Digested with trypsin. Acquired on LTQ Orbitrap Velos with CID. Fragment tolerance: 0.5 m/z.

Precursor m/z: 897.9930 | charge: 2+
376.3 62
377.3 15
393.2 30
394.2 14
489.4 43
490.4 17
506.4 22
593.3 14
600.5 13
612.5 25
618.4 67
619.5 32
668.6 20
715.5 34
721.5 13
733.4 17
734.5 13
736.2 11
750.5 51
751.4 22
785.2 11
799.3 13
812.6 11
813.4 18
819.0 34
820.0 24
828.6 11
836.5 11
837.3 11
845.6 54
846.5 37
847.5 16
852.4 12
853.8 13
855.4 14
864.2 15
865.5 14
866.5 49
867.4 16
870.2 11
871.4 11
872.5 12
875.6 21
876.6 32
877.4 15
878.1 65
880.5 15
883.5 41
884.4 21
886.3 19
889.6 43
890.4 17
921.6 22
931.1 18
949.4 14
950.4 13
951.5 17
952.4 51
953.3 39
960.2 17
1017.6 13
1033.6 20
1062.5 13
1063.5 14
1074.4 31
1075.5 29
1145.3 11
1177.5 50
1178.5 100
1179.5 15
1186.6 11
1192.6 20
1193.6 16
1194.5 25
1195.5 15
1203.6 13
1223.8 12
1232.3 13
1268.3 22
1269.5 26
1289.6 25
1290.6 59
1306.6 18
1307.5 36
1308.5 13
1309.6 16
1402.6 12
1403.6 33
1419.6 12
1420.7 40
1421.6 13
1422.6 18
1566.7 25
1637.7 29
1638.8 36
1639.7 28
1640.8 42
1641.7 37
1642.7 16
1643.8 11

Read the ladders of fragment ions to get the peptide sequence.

The uncharged mass of the precursor at m/z 897.9930 (2+) is 1793.971 Da.

The y ladder begins at 19.018 (water plus a proton) and is read from the C-terminus:
y1 376.3: +357.3 = K(+229.16)
y2 489.4: +113.1 = L/I
y3 618.4: +129.0 = E
y4 733.4: +115.0 = D
y5 846.5: +113.1 = L/I
Taking the last y ion from MH+ leaves 948.5 = unidentified residues

b ions: N-terminus first, starting mass one proton (1.007):
b1 393.2: +392.2 = Y with the terminal +229.16
b2 506.4: +113.2 = L/I
b3 593.3: +86.9 = S
b4 721.5: +128.2 = Q
b6 1062.5: +341.0 = possibly C(+125.05) + L/I (order not shown)
b7 1177.5: +115.0 = D
b8 1306.6: +129.1 = E
From the last b ion to the whole peptide (MH+, less water): 470.4 = possibly K(+229.16) + L/I (order not shown)

Given the precursor mass, the b ion at 721.5 and the y ion at 846.5 break bonds that are 228.0 apart: C(+125.05)

Peptide: (+229.16)-YISQC(+125.05)IDEIK(+229.16) | calculated mass: 1793.964 Da. The masses do not tell L from I, so that choice is not read from the ladders.

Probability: 99%
Peak labels: 376.3 -> y1 | 377.3 -> y1 M+1 | 393.2 -> b1 | 489.4 -> y2 | 490.4 -> y2 M+1 | 506.4 -> b2 | 593.3 -> b3 | 618.4 -> y3 | 619.5 -> y3 M+1 | 721.5 -> b4 | 733.4 -> y4 | 846.5 -> y5 | 847.5 -> y5 M+1 | 1062.5 -> b6 | 1177.5 -> b7 | 1289.6 -> y8 or b8-NH3 | 1306.6 -> b8 | 1402.6 -> y9 or b9-NH3